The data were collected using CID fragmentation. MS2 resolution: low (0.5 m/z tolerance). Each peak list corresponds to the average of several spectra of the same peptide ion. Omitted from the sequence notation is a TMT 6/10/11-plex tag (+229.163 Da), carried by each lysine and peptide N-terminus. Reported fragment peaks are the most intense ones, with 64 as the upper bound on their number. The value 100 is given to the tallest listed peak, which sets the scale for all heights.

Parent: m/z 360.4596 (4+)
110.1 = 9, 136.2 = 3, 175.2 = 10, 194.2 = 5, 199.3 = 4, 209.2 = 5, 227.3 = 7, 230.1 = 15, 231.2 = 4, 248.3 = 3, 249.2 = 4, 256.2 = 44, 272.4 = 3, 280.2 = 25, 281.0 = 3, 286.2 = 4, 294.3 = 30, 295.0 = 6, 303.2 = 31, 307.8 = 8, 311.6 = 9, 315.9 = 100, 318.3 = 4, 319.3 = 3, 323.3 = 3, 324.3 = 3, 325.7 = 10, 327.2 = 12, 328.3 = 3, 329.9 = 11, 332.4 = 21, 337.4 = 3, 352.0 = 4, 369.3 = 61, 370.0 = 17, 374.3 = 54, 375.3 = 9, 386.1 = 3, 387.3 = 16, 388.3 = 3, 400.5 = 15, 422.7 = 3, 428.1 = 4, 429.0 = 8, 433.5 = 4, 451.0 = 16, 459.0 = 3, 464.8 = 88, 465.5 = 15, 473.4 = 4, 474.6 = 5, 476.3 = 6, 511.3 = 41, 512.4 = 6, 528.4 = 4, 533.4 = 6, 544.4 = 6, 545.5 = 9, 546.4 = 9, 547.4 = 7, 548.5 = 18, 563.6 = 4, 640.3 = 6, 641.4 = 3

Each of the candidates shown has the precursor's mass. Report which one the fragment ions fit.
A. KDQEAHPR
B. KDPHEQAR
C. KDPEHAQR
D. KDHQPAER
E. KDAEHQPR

KDPEHAQR, labeled C. Totals of matched b and y ions: 7 for A, 9 for B, 13 for C, 8 for D and 9 for E.

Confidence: 0.99
Marked peaks: 464.8: b4++; 369.3: y6++; 374.3: y3; 256.2: y4++; 511.3: y4; 303.2: y2; 294.3: b1++; 400.5: b3++; 175.2: y1; 375.3: y3 isotope; 110.1: imm(H); 640.3: y5; 512.4: y4 isotope; 641.4: y5 isotope